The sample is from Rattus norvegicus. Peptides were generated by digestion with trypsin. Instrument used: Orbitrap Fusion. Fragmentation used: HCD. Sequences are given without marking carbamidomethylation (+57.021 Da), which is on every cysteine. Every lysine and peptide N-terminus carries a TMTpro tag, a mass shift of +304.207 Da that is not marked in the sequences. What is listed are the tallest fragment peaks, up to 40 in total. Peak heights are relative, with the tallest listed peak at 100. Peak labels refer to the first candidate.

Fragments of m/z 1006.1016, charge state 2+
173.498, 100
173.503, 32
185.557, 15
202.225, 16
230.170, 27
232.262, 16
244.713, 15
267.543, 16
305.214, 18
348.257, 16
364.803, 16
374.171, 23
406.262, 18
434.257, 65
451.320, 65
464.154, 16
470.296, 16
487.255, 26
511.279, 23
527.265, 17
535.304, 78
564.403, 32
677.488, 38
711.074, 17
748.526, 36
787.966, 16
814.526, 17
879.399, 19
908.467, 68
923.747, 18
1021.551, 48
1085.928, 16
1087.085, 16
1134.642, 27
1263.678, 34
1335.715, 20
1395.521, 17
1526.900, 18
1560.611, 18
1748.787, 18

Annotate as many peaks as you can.
451.320 -> y(1), 564.403 -> y(2), 677.488 -> y(3), 748.526 -> y(4), 434.257 -> b(1), 535.304 -> b(2), 908.467 -> b(5), 1021.551 -> b(6), 1134.642 -> b(7), 1263.678 -> b(8), 406.262 -> a(1), 374.171 -> internal PFE, 487.255 -> internal PFEL, 305.214 -> cleaved tag

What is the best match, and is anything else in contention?
ETPFELIEALLK (99%)

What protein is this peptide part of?
ATP-dependent RNA helicase A (Dhx9, A0A8I6ABZ7), residues 634 to 645.

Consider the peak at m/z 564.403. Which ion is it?
m/z 564.403 is labelled y(2), which refers to the last 2 residues (LK), charge 1+.

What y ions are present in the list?
y1, y2, y3 and y4.

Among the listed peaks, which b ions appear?
b1, b2, b5, b6, b7 and b8.